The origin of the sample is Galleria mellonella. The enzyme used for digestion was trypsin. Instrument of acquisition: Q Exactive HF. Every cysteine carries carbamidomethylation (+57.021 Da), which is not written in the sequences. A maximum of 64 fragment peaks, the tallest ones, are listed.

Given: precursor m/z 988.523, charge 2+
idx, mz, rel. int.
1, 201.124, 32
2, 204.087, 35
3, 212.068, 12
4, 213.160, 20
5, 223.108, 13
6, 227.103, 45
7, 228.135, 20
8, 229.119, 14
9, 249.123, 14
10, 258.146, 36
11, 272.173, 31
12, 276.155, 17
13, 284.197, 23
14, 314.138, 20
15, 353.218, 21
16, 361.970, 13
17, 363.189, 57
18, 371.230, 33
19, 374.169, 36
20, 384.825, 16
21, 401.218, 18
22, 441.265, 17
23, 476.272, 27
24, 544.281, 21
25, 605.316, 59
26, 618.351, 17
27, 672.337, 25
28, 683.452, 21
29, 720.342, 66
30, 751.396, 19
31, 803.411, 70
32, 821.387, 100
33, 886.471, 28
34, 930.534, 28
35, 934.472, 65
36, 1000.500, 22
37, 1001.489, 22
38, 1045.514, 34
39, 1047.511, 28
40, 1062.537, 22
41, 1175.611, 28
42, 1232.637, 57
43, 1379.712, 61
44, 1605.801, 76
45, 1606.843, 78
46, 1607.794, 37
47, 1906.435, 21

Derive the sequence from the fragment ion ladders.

The 2+ precursor ion, m/z 988.523, has neutral mass 1975.031 Da.

y series, C-terminal residue first, counted from water plus a proton (19.018):
y2 276.155: +257.137 = perhaps E + K, or R + T (order unknown)
y3 363.189: +87.034 = S
y4 476.272: +113.083 = L/I
y5 605.316: +129.044 = E
y6 720.342: +115.026 = maybe D
y7 821.387: +101.045 = T
y8 934.472: +113.085 = L/I
y9 1062.537: +128.065 = Q
y10 1175.611: +113.074 = L/I
y11 1232.637: +57.026 = G
y12 1379.712: +147.075 = F
y14 1605.801: +226.089 = perhaps E + P (order unknown)
End of the y ladder to MH+: 370.24 = a gap, left open

b-ion ladder, read starting at the N-terminus, from a single proton (1.007):
b? 284.197: +283.190 = a gap, left open
b? 371.230: +87.033 = S

So far the sequence reads [283.190]S[226.089]FGLQLT[115.026]ELS[257.137], with masses in place of the unread parts. L stands for leucine or isoleucine, which have the same mass.

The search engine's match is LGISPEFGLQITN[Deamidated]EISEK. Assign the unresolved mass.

283.190: LGI, 283.190 by calculation
226.089: PE, 226.095 by calculation
115.026: N[Deamidated], 115.027 by calculation
257.137: EK, 257.138 by calculation
The whole peptide comes to 1975.015 Da, against 1975.031 measured.

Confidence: 99%
Marked peaks:
821.39,y7
1605.80,y14
803.41,y14++
720.34,y6
934.47,y8
1379.71,y12
605.32,y5
1232.64,y11
363.19,y3
227.10,int PE
374.17,int PEF
258.15,y2-H2O
1045.51,y9-NH3
371.23,b4
201.12,int IS
1175.61,y10
476.27,y4
672.34,int PEFGLQ
284.20,b3
1062.54,y9
544.28,int PEFGL
353.22,b4-H2O
314.14,int SPE
276.16,y2